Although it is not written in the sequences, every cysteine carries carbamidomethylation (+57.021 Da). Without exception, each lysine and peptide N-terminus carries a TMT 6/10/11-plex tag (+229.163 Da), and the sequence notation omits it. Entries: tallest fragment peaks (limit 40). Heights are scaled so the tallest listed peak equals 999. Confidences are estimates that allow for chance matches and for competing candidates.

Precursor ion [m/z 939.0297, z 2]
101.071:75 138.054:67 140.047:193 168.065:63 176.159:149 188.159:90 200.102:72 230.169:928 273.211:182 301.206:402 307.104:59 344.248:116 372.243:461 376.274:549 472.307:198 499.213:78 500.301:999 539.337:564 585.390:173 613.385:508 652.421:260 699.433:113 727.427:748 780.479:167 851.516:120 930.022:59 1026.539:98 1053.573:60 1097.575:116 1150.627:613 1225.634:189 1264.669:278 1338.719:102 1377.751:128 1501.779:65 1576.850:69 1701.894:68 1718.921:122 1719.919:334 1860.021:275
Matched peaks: y1 +K at 376.274; y2 +Y at 539.337; y3 +I at 652.421; y4 +Q at 780.479; y5 +A at 851.516; y7 +DS at 1053.573; y8 +P at 1150.627; y9 +N at 1264.669; y10 +I at 1377.751; y12 +AQ at 1576.850; b1 +A at 301.206; b2 +A at 372.243; b3 +Q at 500.301; b4 +I at 613.385; b5 +N at 727.427; b8 +PDS at 1026.539; b9 +A at 1097.575; b10 +Q at 1225.634; b11 +I at 1338.719; b12 +Y at 1501.779; a1 at 273.211; a2 at 344.248; a3 at 472.307; a4 at 585.390; a5 at 699.433; p-H2O^2+ at 930.022; internal-AQ at 200.102; internal-PDSAQ at 499.213; Imm-Q at 101.071; whole tag at 230.169
Sequences that fit:
* AAQINPDSAQIYK, probability 99%
Elemental formula: C78[13C]8H139N19[15N]2O25 | Error: -0.6 ppm | Intensity explained: 86% | Bond coverage: 11 of 12 | From protein: Hsp70-interacting protein N-terminal domain-containing protein (NEMVEDRAFT_v1g79755, A7RFM8) | Position in protein: 167-179 | Species: Nematostella vectensis

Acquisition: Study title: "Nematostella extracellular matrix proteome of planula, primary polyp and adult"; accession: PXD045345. Sample from Nematostella vectensis. Experimental condition: material: decellularized mesoglea (extracellular matrix). Peptides were generated by digestion with trypsin. Data were collected on Q Exactive.